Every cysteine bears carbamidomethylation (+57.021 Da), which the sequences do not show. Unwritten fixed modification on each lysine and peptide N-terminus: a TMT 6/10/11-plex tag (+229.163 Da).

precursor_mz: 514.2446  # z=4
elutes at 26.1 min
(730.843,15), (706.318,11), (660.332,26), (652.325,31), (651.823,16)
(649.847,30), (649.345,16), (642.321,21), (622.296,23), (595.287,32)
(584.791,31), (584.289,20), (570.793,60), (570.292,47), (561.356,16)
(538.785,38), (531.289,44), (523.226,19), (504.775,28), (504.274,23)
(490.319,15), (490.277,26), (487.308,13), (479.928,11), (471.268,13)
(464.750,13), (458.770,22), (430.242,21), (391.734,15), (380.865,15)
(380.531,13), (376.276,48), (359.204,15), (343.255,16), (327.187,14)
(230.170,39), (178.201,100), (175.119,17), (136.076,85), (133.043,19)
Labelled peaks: 175.119 [y1 +R]; 595.287 [y5]; 343.255 [b1 +L]; 504.274 [b7++]; 584.289 [b8++ +C]; 359.204 [y3-CH4SO]; 430.242 [y4-CH4SO]; 531.289 [y5-CH4SO]; 660.332 [y6-CH4SO]; 706.318 [y6-H2O]; 133.043 [imm. C(cam)]; 136.076 [imm. Y]; 230.170 [intact tag]; 504.775 [b7++ iso1]
Best hit: LHGRPGCCYETAM[+15.9949]TR, 0.90
Modified residues: oxidation on M13 | Explained intensity: 37% | Backbone bonds with an ion: 5 of 14 | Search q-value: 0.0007 | Source protein: Peroxisomal carnitine O-octanoyltransferase (Crot, Q9DC50) | Taxon: Mus musculus | Neutral mass: 2052.949 Da

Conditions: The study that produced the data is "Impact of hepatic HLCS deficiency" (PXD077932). Sample origin: Mus musculus. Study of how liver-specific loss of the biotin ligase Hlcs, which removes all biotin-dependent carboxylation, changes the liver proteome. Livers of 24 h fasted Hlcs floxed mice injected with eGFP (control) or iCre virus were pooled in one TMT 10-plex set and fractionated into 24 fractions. Sample conditions: run type: fraction series; material: liver; genotype: Hlcs floxed; time: 24 h fasted; tmt mix: eGFP-injected control and iCre-injected Hlcs liver knockout; fraction: 15. Proteins were digested with trypsin. Setup: Orbitrap Fusion Lumos, HCD.